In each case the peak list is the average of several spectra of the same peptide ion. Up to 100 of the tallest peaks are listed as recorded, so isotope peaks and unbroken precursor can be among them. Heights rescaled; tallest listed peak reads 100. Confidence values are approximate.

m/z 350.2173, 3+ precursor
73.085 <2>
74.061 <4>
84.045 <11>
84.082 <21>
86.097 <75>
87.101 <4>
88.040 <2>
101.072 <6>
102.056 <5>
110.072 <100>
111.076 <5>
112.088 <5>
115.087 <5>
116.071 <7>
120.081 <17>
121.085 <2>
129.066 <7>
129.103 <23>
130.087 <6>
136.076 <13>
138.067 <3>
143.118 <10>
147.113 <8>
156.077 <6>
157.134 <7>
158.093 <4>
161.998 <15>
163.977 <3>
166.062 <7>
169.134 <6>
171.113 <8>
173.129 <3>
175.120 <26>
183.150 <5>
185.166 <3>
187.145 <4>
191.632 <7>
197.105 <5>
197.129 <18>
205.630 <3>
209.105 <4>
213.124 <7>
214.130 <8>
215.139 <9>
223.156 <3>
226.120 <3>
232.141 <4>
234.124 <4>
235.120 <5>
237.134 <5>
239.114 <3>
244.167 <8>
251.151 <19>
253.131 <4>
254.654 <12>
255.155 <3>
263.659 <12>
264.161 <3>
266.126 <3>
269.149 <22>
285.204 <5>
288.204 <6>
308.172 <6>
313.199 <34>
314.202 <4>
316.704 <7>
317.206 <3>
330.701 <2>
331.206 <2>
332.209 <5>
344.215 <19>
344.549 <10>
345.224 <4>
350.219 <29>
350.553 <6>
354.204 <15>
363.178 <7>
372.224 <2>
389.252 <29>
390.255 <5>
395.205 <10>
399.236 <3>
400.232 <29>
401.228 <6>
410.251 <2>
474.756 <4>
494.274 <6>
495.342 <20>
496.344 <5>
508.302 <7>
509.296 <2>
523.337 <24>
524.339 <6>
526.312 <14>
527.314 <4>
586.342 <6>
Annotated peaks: y1 +R 175.120; y2 +L 288.204; y3 +T 389.252; y4 +H 526.312; y4^2 263.659; y8^3 331.206; b2 +GR 214.130; b3 +V 313.199; b4 +P 410.251; b4^2 205.630; b5 +L 523.337; b6^2 +H 330.701; y1-17 158.093; y3-17 372.224; y4-18 508.302; y4-18^2 254.654; b2-17 197.105; a3 285.204; a5 495.342; parent-18^3 344.215; parent^3 350.219; internal VP-28 169.134; internal TL-28 187.145; internal VP 197.129; internal TL 215.139; internal LH-28 223.156; internal HT 239.114; internal LH 251.151; imm T 74.061; imm L/I 86.097; imm H 110.072; imm R-17 112.088; imm L/I 13C 87.101; imm H 13C 111.076; y4-18^2 13C 255.155; y4^2 13C 264.161; b3 13C 314.202; parent-18^3 13C 344.549; parent^3 13C 350.553; y3 13C 390.255; a5 13C 496.344; y4-18 13C 509.296; b5 13C 524.339; y4 13C 527.314
Candidate: GRVPLHTLR (confident, 99%)
Calculated monoisotopic mass: 1047.6301 Da
Matched intensity: 59%
Bond coverage: 8 of 8
Species: Escherichia coli
Stretches of unproven order: none

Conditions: The sample comes from Escherichia coli. Peptides were fragmented with HCD.